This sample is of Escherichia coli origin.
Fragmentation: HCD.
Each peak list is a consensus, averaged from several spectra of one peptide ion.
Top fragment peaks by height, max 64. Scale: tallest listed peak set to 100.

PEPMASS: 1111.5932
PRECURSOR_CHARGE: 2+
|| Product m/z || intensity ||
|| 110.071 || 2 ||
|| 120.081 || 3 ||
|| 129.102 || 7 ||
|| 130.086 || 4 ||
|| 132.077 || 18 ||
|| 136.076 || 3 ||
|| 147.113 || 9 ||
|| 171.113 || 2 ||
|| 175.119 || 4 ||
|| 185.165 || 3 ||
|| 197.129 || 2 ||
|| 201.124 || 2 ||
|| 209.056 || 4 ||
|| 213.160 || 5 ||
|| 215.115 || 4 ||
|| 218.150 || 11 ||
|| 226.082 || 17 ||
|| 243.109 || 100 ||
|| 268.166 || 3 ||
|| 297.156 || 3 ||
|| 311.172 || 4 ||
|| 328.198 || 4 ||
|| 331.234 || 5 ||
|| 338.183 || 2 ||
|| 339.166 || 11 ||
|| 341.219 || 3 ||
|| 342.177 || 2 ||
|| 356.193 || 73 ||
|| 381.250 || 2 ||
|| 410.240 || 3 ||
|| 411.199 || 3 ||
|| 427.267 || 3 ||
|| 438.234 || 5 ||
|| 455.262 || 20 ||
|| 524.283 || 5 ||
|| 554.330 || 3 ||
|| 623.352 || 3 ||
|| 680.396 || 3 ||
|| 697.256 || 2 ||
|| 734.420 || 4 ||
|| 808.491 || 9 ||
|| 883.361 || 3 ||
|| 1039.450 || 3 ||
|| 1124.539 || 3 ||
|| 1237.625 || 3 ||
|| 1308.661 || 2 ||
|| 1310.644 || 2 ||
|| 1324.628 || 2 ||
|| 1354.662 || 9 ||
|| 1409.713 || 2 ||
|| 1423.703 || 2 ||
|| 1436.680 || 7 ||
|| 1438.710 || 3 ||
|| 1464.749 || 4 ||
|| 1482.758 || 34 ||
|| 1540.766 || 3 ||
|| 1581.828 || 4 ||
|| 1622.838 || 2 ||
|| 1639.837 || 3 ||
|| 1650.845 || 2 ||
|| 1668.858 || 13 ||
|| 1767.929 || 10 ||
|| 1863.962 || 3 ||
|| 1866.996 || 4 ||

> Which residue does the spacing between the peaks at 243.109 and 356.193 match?
The residue mass of leucine or isoleucine (L/I) is 113.084, which matches the gap of 113.084.

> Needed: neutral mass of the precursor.
The neutral mass is 2221.172 Da, from (m/z − 1.00728) × 2.

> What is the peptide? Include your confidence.
NQLVVSVPSGNFGDLTAGLLAK and a sodium ion in place of a proton (+21.982 Da), position not fixed by the fragments, secure

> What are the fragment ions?
m/z 120.08: imm. F
m/z 129.10: y1-H2O+
m/z 130.09: y1-NH3+
m/z 147.11: y1+
m/z 171.11: internal GL
m/z 185.17: internal LV-CO
m/z 197.13: internal VP
m/z 201.12: y2-NH3+
m/z 213.16: internal LV
m/z 215.12: a2+
m/z 218.15: y2+
m/z 226.08: b2-NH3+
m/z 243.11: b2+
m/z 328.20: a3+
m/z 331.23: y3+
m/z 338.18: b3-H2O+
m/z 339.17: b3-NH3+
m/z 341.22: internal QLV
m/z 356.19: b3+
m/z 427.27: a4+
m/z 438.23: b4-NH3+
m/z 455.26: b4+
m/z 554.33: b5+
m/z 623.35: b6-H2O+
m/z 1436.68: b14+
m/z 1464.75: y15-H2O+
m/z 1482.76: y15+
m/z 1581.83: y16+
m/z 1668.86: y17+
m/z 1767.93: y18+
m/z 1867.00: y19+

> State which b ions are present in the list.
b2, b3, b4, b5 and b14.

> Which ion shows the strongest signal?
m/z 243.109 represents b2+, namely the first 2 residues (NQ), charge 1+.

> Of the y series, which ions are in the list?
y1, y2, y3, y15, y16, y17, y18 and y19.

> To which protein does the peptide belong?
Threonine synthase (thrC, P00934), residues 239 to 260.